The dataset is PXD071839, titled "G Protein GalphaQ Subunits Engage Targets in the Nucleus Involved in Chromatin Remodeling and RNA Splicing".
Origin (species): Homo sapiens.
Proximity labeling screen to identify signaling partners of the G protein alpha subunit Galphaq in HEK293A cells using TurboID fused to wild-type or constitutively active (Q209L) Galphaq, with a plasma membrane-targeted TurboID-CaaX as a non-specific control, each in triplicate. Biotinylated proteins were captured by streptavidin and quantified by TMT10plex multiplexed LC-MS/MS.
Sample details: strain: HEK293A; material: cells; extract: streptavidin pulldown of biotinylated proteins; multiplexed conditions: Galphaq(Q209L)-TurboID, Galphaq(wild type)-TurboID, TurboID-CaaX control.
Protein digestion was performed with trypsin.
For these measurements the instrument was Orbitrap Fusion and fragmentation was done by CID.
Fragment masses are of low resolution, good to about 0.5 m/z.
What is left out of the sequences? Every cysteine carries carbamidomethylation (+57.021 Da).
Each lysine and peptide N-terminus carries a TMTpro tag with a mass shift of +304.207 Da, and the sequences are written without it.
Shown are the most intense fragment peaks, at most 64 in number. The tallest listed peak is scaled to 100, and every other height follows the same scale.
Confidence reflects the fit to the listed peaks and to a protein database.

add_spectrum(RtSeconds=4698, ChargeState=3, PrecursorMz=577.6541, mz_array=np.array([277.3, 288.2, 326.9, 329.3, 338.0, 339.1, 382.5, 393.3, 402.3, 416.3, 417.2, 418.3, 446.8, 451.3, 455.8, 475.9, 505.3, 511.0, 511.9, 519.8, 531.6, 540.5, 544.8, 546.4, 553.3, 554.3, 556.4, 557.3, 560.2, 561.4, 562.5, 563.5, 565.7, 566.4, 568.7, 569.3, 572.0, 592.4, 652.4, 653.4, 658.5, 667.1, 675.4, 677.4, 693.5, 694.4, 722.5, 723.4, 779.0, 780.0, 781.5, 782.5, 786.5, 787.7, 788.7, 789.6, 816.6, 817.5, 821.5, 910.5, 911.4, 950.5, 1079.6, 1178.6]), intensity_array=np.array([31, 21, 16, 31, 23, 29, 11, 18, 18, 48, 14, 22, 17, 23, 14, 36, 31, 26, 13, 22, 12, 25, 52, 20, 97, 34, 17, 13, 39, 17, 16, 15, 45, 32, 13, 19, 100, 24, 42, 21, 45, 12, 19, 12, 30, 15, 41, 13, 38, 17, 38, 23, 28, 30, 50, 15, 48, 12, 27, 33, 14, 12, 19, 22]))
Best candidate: LSSTQEEVHQLR 0.99
Modifications: only the fixed ones; Elemental formula: C67[13C]7H124N20[15N]2O25; Cleavages seen: 11 of 11; Taxon: Homo sapiens
Explained peaks: 288.2 is y_2, 416.3 is y_3, 553.3 is y_4, 277.3 is y_4(2+), 652.4 is y_5, 326.9 is y_5(2+), 781.5 is y_6, 910.5 is y_7, 455.8 is y_7(2+), 519.8 is y_8(2+), 418.3 is b_1, 505.3 is b_2, 592.4 is b_3, 693.5 is b_4, 821.5 is b_5, 950.5 is b_6, 475.9 is b_6(2+), 1079.6 is b_7, 540.5 is b_7(2+), 1178.6 is b_8, 658.5 is b_9(2+), 722.5 is b_10(2+), 779.0 is b_11(2+), 446.8 is y_7-18(2+), 511.0 is y_8-18(2+), 675.4 is b_4-18, 572.0 is prec-18(3+), 417.2 is y_3 iso1, 554.3 is y_4 iso1, 653.4 is y_5 iso1, 694.4 is b_4 iso1, 782.5 is y_6 iso1, 911.4 is y_7 iso1